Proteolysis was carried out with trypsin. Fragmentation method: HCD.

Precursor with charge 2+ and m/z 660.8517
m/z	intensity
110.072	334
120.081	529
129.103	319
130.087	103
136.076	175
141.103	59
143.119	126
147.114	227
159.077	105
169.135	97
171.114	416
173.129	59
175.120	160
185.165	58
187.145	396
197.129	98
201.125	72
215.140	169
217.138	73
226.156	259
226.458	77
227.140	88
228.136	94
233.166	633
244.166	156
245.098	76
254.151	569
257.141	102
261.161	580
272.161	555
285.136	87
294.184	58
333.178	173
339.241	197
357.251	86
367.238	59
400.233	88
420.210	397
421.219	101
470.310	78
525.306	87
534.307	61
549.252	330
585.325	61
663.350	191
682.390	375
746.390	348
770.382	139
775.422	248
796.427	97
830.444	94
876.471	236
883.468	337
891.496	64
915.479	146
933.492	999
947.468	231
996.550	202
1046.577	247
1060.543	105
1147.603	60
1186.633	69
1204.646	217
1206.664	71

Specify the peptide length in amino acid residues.
Peptide length = 11 residues.

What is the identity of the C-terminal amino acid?
R, arginine.

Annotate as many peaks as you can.
120.081 (imm F) | 175.120 (y1) | 233.166 (a2) | 261.161 (b2) | 421.219 (y3) | 470.310 (y4-CH4SO) | 534.307 (y4) | 682.390 (y6-CH4SO) | 746.390 (y6) | 770.382 (b7-NH3) | 883.468 (b8-NH3) | 947.468 (y8) | 996.550 (y9-CH4SO) | 1060.543 (y9)

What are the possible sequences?
LFISNPDLVM[+15.9949]R
Confidence in the match: 0.99

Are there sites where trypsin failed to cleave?
No missed sites.

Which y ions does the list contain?
y1, y3, y4, y6, y8 and y9.